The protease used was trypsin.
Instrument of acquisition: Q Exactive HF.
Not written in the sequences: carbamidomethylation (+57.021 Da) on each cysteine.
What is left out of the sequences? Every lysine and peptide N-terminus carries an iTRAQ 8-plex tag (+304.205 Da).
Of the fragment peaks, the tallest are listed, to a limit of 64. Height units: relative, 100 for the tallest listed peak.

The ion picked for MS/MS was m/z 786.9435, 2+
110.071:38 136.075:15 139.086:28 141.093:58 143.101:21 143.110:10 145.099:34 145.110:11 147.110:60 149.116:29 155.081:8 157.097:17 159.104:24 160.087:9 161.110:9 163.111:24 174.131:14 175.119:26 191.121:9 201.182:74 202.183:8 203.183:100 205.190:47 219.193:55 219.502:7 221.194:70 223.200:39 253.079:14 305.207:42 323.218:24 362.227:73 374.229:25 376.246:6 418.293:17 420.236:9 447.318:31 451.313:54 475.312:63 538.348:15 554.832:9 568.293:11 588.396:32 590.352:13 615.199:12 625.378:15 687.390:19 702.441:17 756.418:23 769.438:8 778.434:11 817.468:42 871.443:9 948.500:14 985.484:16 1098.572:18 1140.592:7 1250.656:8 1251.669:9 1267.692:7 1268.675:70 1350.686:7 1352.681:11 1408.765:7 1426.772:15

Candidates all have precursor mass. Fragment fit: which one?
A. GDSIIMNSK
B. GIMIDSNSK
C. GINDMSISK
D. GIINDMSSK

D

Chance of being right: 99%
What each peak is: b1 at 362.227 | a2 at 447.318 | y1 at 451.313 | b2 at 475.312 | y2 at 538.348 | b3 at 588.396 | y3 at 625.378 | b4 at 702.441 | y4 at 756.418 | precursor-NH3^2 at 778.434 | b5 at 817.468 | y5 at 871.443 | b6 at 948.500 | y6 at 985.484 | y7 at 1098.572